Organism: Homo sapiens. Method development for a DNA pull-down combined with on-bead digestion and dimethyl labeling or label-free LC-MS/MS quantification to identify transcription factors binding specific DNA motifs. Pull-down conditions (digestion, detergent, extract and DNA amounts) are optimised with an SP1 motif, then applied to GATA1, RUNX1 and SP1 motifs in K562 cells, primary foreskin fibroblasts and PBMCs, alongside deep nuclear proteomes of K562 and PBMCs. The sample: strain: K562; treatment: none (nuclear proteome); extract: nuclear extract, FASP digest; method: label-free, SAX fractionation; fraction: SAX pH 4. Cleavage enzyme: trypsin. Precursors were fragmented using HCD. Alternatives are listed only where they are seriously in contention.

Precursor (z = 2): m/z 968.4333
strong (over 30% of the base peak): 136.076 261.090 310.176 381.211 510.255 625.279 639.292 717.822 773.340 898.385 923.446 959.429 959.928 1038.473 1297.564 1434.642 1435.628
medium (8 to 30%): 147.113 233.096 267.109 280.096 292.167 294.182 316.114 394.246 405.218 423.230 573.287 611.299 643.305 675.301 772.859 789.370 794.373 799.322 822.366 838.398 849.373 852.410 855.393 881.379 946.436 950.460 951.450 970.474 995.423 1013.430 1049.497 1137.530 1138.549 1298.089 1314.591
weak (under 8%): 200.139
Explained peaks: 1038.47 = y9 | 959.93 = precursor-NH3++ | 923.45 = y8 | 1297.56 = y11 | 959.43 = precursor-H2O++ | 717.82 = y12++ | 261.09 = b2 | 310.18 = y2 | 773.34 = y13-NH3++ | 898.39 = b7 | 381.21 = y3 | 625.28 = y5 | 510.26 = y4 | 136.08 = imm(Y) | 1434.64 = y12 | 639.29 = b5 | 147.11 = y1 | 838.40 = y14++ | 1137.53 = y10 | 1013.43 = b8 | 799.32 = b6 | 852.41 = y7 | 995.42 = b8-H2O | 611.30 = a5 | 233.10 = a2 | 316.11 = int. DEA | 881.38 = b7-NH3 | 292.17 = y2-H2O
Assignment: EMIQHC[Carbamidomethyl]VN[Deamidated]ANIDEAYK (99%)
Elemental formula: C81H126N22O29S2
Cleavages seen: 12 of 15
From protein: Replication factor C subunit 2 (RFC2, P35250)
Protein's organism: Homo sapiens
Observed mass: 1934.852 Da
Order not shown by the fragments: E1-M2, I3-Q4, N10-I11